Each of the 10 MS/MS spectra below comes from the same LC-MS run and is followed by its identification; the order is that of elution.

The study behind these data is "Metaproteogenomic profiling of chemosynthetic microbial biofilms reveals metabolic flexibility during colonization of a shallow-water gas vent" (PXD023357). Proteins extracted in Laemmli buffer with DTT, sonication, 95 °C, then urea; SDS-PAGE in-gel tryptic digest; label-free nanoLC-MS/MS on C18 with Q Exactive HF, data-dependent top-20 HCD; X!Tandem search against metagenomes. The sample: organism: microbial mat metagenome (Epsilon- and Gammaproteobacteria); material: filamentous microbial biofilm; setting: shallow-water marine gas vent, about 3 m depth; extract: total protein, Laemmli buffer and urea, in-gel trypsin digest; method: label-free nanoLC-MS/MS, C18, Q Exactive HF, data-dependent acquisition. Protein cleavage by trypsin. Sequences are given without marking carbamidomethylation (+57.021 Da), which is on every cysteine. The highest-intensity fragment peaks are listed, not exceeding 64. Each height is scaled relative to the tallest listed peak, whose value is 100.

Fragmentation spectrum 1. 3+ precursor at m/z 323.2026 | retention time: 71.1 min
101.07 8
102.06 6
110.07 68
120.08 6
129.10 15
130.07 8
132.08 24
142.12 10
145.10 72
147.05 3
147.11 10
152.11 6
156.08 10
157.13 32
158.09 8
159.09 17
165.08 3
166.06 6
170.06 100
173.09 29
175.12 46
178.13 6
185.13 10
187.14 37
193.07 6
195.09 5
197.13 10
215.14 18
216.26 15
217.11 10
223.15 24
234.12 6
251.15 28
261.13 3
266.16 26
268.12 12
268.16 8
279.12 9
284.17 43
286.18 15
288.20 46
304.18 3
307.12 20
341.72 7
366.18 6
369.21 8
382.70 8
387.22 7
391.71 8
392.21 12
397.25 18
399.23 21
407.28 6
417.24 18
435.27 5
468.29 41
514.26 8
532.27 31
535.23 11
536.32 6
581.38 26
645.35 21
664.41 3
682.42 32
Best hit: TALTLALHK, probability 0.99
Mods: none
Share of listed intensity explained: 38%
Fragment ions: 110.07 = H immonium, 129.10 = y1-H2O, 145.10 = a2, 147.11 = y1, 173.09 = b2, 266.16 = y2-H2O, 268.16 = b3-H2O, 284.17 = y2, 286.18 = b3, 341.72 = y6(2+), 369.21 = b4-H2O, 387.22 = b4, 397.25 = y3, 435.27 = LALH internal, 468.29 = y4, 581.38 = y5, 664.41 = y6-H2O, 682.42 = y6

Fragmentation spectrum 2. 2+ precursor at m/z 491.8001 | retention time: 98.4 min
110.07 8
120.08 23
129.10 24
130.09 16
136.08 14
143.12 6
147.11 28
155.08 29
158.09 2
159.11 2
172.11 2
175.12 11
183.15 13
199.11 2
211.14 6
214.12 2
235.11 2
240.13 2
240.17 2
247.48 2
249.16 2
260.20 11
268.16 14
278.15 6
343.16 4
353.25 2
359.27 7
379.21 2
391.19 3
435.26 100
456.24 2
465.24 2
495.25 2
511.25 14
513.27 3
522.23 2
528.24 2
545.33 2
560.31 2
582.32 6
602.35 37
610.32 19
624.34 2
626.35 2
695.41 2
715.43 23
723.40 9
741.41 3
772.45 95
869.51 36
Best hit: IPGLGGEVLK, probability 0.99
Mods: none
Share of listed intensity explained: 77%
Fragment ions: 129.10 = y1-H2O, 130.09 = y1-NH3, 147.11 = y1, 155.08 = PG internal, 183.15 = a2, 211.14 = b2, 240.17 = a3, 260.20 = y2, 268.16 = b3, 343.16 = GGEV internal, 359.27 = y3, 435.26 = y9(2+), 511.25 = PGLGGE internal, 545.33 = y5, 602.35 = y6, 624.34 = b7, 695.41 = a8, 715.43 = y7, 723.40 = b8, 772.45 = y8, 869.51 = y9

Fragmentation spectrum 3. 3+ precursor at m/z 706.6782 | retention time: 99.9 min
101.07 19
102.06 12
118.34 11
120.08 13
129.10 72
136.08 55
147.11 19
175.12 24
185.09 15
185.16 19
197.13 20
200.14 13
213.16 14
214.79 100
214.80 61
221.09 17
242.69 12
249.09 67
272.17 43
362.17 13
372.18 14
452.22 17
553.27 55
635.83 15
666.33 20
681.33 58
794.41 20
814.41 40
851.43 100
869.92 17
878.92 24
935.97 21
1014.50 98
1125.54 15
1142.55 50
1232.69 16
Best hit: M(ox)TLEELDKQYGLQTYNR, probability 0.99
Mods: oxidation on M1
Share of listed intensity explained: 62%
Fragment ions: 101.07 = Q immonium, 102.06 = E immonium, 136.08 = Y immonium, 175.12 = y1, 185.09 = b2-CH4SO, 221.09 = a2, 249.09 = b2, 362.17 = b3, 372.18 = LEE internal, 452.22 = y3, 553.27 = y4, 635.83 = y10(2+), 681.33 = y5, 794.41 = y6, 814.41 = y13(2+), 851.43 = y7, 869.92 = y14-H2O(2+), 878.92 = y14(2+), 1014.50 = y8, 1125.54 = y9-NH3, 1142.55 = y9

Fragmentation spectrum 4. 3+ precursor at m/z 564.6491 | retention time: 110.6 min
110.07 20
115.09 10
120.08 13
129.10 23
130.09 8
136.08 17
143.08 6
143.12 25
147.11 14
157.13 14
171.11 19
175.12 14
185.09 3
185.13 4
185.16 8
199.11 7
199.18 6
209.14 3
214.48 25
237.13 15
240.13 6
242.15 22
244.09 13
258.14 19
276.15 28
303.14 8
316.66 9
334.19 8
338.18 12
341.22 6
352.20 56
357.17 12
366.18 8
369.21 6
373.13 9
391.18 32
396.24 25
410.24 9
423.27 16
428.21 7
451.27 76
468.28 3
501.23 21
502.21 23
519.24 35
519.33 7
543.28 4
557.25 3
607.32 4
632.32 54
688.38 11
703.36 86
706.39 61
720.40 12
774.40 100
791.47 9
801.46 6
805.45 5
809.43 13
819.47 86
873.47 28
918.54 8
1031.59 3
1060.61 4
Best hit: LTHVPTGIVAAIQDEK, probability 0.99
Mods: none
Share of listed intensity explained: 85%
Fragment ions: 110.07 = H immonium, 115.09 = AA-CO internal, 129.10 = y1-H2O, 130.09 = y1-NH3, 143.08 = AA internal, 143.12 = GI-CO internal, 147.11 = y1, 157.13 = AI-CO internal, 171.11 = GI internal, 185.13 = AI internal, 199.11 = PT internal, 209.14 = HV-CO internal, 237.13 = HV internal, 242.15 = IQ internal, 244.09 = QD internal, 258.14 = y2-H2O, 276.15 = y2, 316.66 = y5(2+), 334.19 = b3-H2O, 338.18 = THV internal, 341.22 = GIVA internal, 352.20 = b3, 357.17 = IQD internal, 369.21 = PTGI internal, 373.13 = QDE internal, 391.18 = y3, 410.24 = b8(2+), 423.27 = a4, 428.21 = AIQD internal, 451.27 = b4, 468.28 = PTGIV internal, 501.23 = y4-H2O, 502.21 = y4-NH3, 519.24 = y4, 632.32 = y5, 688.38 = b7-H2O, 703.36 = y6, 706.39 = b7, 774.40 = y7, 791.47 = a8, 801.46 = b8-H2O, 819.47 = b8, 873.47 = y8, 918.54 = b9, 1060.61 = b11

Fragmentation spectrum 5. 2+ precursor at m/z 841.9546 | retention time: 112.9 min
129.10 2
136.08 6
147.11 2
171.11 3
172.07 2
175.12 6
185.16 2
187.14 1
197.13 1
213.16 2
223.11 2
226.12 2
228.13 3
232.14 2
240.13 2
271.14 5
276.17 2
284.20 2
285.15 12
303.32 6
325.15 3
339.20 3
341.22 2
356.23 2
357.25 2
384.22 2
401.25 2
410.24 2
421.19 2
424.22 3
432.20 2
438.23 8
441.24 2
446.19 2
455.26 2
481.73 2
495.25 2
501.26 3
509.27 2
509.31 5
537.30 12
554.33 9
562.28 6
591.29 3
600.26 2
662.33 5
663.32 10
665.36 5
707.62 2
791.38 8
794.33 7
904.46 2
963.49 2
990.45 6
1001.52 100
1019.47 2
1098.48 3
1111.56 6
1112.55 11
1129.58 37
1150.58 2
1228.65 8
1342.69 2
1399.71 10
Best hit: GIIGNVQPIQTGCLGR, probability 0.99
Mods: only the fixed ones
Share of listed intensity explained: 75%
Fragment ions: 171.11 = b2, 172.07 = GN internal, 175.12 = y1, 226.12 = QP internal, 228.13 = VQ internal, 232.14 = y2, 271.14 = GNV internal, 284.20 = b3, 285.15 = IGN internal, 339.20 = QPI internal, 341.22 = b4, 384.22 = IGNV internal, 438.23 = b5-NH3, 455.26 = b5, 501.26 = y9(2+), 537.30 = b6-NH3, 554.33 = b6, 562.28 = y5, 663.32 = y6, 665.36 = b7-NH3, 791.38 = y7, 904.46 = y8, 1001.52 = y9, 1111.56 = y10-H2O, 1112.55 = y10-NH3, 1129.58 = y10, 1228.65 = y11, 1342.69 = y12, 1399.71 = y13

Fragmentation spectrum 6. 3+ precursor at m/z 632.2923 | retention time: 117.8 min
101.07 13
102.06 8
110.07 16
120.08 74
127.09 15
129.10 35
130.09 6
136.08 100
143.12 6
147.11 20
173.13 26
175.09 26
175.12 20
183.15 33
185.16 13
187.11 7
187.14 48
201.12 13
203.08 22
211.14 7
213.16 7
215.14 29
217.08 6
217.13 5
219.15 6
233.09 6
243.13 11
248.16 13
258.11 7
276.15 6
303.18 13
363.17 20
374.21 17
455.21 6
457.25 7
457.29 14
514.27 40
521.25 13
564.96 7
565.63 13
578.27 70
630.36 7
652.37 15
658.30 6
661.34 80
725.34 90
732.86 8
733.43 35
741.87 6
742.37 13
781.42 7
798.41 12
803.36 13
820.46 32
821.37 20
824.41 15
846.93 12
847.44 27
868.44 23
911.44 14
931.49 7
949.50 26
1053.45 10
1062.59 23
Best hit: TLQEEGYYSVFGM(ox)AGAR, probability 0.99
Mods: oxidation on M13
Share of listed intensity explained: 58%
Fragment ions: 101.07 = Q immonium, 102.06 = E immonium, 120.08 = F immonium, 136.08 = Y immonium, 175.12 = y1, 187.11 = SV internal, 187.14 = a2, 215.14 = b2, 258.11 = QE internal, 303.18 = y3, 363.17 = y7(2+), 374.21 = y4, 455.21 = b4-NH3, 457.25 = y5-CH4SO, 514.27 = y6-CH4SO, 521.25 = y5, 578.27 = y6, 658.30 = b6, 661.34 = y7-CH4SO, 725.34 = y7, 803.36 = b7-H2O, 821.37 = b7, 824.41 = y8, 847.44 = y9-CH4SO, 911.44 = y9, 1053.45 = b9-H2O

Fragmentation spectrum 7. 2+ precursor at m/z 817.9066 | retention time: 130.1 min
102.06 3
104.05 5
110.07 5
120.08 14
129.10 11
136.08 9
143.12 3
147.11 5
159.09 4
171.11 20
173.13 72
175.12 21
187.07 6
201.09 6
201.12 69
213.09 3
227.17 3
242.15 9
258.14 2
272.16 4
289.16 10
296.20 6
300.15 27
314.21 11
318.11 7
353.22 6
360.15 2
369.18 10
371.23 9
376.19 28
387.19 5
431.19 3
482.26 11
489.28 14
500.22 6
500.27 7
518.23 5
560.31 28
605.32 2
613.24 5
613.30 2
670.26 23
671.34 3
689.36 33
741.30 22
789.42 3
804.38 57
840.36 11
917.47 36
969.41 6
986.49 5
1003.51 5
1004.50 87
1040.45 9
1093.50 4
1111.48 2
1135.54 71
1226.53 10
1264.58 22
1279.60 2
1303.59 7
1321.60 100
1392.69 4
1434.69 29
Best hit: SILGEMSLDEALSNR, probability 0.99
Mods: none
Share of listed intensity explained: 81%
Fragment ions: 102.06 = E immonium, 104.05 = M immonium, 143.12 = LG-CO internal, 171.11 = LG internal, 173.13 = a2, 175.12 = y1, 187.07 = GE internal, 201.09 = EA internal, 201.12 = b2, 227.17 = IL internal, 272.16 = ALS internal, 289.16 = y2, 296.20 = b3-H2O, 300.15 = LGE internal, 314.21 = b3, 318.11 = GEM internal, 353.22 = b4-H2O, 371.23 = b4, 376.19 = y3, 431.19 = LGEM internal, 482.26 = b5-H2O, 489.28 = y4, 500.27 = b5, 560.31 = y5, 613.30 = b6-H2O, 671.34 = y6-H2O, 689.36 = y6, 804.38 = y7, 917.47 = y8, 986.49 = y9-H2O, 1004.50 = y9, 1135.54 = y10, 1264.58 = y11, 1303.59 = y12-H2O, 1321.60 = y12, 1434.69 = y13

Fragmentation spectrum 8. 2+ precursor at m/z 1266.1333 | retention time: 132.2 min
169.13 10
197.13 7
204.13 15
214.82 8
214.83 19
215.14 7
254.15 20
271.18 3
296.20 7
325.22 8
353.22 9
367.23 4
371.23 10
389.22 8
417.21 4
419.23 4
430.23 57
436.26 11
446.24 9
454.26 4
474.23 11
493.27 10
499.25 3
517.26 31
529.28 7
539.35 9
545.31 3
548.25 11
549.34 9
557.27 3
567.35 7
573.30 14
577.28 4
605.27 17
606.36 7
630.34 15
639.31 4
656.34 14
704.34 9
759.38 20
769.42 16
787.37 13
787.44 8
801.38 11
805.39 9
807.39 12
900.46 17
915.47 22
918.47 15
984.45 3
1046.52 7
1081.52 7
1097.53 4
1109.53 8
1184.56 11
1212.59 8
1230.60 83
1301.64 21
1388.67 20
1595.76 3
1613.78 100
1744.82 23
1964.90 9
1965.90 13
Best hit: ITVGPVGYMPQSAPSMGVELSPEGK, probability 0.99
Mods: none
Share of listed intensity explained: 59%
Fragment ions: 197.13 = b2-H2O, 204.13 = y2, 215.14 = b2, 254.15 = VGP internal, 296.20 = b3-H2O, 353.22 = b4-H2O, 371.23 = b4, 417.21 = PVGY internal, 430.23 = y4, 499.25 = y5-H2O, 517.26 = y5, 539.35 = a6, 548.25 = PVGYM internal, 549.34 = b6-H2O, 567.35 = b6, 606.36 = b7-H2O, 630.34 = y6, 759.38 = y7, 769.42 = b8-H2O, 807.39 = y16(2+), 900.46 = b9-H2O, 915.47 = y9, 918.47 = b9, 1046.52 = y10, 1109.53 = y22(2+), 1388.67 = y14, 1595.76 = y16-H2O, 1613.78 = y16, 1744.82 = y17, 1964.90 = y19, 1965.90 = y19 M+1

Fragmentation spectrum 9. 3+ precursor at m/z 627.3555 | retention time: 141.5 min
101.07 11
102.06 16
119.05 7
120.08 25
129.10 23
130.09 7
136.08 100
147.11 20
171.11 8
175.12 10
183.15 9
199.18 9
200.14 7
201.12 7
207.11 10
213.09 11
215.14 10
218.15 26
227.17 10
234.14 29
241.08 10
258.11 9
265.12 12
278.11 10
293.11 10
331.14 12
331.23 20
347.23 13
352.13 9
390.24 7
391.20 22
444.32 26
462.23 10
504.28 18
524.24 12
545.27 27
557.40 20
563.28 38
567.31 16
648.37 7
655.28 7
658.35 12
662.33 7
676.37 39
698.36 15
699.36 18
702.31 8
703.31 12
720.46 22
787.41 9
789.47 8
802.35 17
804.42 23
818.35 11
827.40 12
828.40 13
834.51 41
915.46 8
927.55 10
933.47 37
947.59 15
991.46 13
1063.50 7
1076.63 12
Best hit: KGEFTIQELNYLLIAK, probability 0.99
Mods: none
Share of listed intensity explained: 67%
Fragment ions: 101.07 = Q immonium, 102.06 = E immonium, 120.08 = F immonium, 129.10 = y1-H2O, 130.09 = y1-NH3, 136.08 = Y immonium, 147.11 = y1, 199.18 = LL-CO internal, 200.14 = y2-H2O, 201.12 = y2-NH3, 215.14 = TI internal, 218.15 = y2, 227.17 = LL internal, 258.11 = QE internal, 278.11 = NY internal, 331.23 = y3, 390.24 = YLL internal, 391.20 = LNY internal, 444.32 = y4, 462.23 = b4, 504.28 = LNYL internal, 545.27 = b5-H2O, 557.40 = y5, 563.28 = b5, 648.37 = a6, 658.35 = b6-H2O, 662.33 = b11(2+), 676.37 = b6, 720.46 = y6, 804.42 = b7, 834.51 = y7, 915.46 = b8-H2O, 933.47 = b8, 947.59 = y8, 1076.63 = y9
Likely interfering peptide: VACIEEIAYEMGYISK (3+), giving 171.11 = b2, 234.14 = y2, 331.14 = b3, 347.23 = y3, 567.31 = y5, 698.36 = y6, 702.31 = b6, 827.40 = y7

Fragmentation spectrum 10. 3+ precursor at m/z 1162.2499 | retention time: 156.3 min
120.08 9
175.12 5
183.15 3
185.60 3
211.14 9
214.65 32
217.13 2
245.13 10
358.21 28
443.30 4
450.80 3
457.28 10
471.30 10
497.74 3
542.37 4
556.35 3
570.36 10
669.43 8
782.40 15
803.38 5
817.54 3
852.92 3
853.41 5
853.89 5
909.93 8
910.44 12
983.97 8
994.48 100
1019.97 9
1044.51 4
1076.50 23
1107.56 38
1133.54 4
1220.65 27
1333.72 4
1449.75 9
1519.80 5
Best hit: IPFIVVSDAYHSEMVNFSDLIIPDTTYLER, probability 0.90
Mods: none
Share of listed intensity explained: 74%
Fragment ions: 120.08 = F immonium, 175.12 = y1, 183.15 = a2, 211.14 = b2, 217.13 = PF-CO internal, 245.13 = PF internal, 358.21 = b3, 443.30 = a4, 457.28 = PFIV internal, 471.30 = b4, 497.74 = y8(2+), 542.37 = a5, 556.35 = PFIVV internal, 570.36 = b5, 669.43 = b6, 782.40 = y6, 994.48 = y8, 1076.50 = b19(2+), 1107.56 = y9, 1220.65 = y10, 1333.72 = y11